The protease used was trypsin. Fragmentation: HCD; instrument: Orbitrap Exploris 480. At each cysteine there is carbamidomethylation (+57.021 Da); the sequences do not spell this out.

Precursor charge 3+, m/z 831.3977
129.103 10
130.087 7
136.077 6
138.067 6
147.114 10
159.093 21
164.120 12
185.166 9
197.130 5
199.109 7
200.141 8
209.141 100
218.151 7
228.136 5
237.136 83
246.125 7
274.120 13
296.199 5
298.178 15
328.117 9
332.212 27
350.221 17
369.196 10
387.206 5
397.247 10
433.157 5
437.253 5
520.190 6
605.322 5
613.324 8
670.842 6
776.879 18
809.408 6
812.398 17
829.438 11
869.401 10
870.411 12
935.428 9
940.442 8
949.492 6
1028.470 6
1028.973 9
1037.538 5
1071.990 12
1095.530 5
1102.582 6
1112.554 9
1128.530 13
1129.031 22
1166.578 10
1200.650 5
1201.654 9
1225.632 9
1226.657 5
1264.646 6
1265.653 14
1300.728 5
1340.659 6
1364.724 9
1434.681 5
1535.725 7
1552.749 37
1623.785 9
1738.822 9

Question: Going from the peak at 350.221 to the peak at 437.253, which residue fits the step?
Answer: The distance between the peaks is 87.032, which fits the residue mass of serine (S), 87.032.

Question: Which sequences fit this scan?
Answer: HVISWMDAPDDLYFRANENAK - 0.90

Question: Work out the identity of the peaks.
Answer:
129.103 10 y1-H2O
130.087 7 y1-NH3
136.077 6 Y immonium
138.067 6 none
147.114 10 y1
159.093 21 W immonium
164.120 12 none
185.166 9 none
197.130 5 none
199.109 7 none
200.141 8 y2-H2O
209.141 100 a2
218.151 7 y2
228.136 5 none
237.136 83 b2
246.125 7 internal SW-CO
274.120 13 internal SW
296.199 5 none
298.178 15 none
328.117 9 internal PDD
332.212 27 b3-H2O
350.221 17 b3
369.196 10 internal ISW-H2O
387.206 5 internal ISW
397.247 10 none
433.157 5 internal WMD
437.253 5 b4
520.190 6 internal SWMD
605.322 5 b5-H2O
613.324 8 y10++
670.842 6 y11++
776.879 18 y13++
809.408 6 none
812.398 17 y14++
829.438 11 none
869.401 10 b7
870.411 12 none
935.428 9 y16++
940.442 8 b8
949.492 6 y8
1028.470 6 y17++
1028.973 9 y17++ M+1
1037.538 5 none
1071.990 12 y18++
1095.530 5 y9-NH3
1102.582 6 none
1112.554 9 y9
1128.530 13 y19++
1129.031 22 y19++ M+1
1166.578 10 none
1200.650 5 none
1201.654 9 none
1225.632 9 y10
1226.657 5 none
1264.646 6 none
1265.653 14 none
1300.728 5 none
1340.659 6 y11
1364.724 9 none
1434.681 5 none
1535.725 7 y13-NH3
1552.749 37 y13
1623.785 9 y14
1738.822 9 y15

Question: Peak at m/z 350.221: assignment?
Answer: m/z 350.221 = b3; the first 3 residues (HVI), charge 1+.

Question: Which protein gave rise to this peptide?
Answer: Metastasis-associated protein MTA3 (LOC113504993, A0A7E5WRR6), residues 767 to 787.

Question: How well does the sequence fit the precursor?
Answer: With a calculated m/z of 831.3936, the error comes to +4.9 ppm.

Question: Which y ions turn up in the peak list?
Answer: y1, y2, y8, y9, y10, y11, y13, y14, y15, y16, y17, y18 and y19.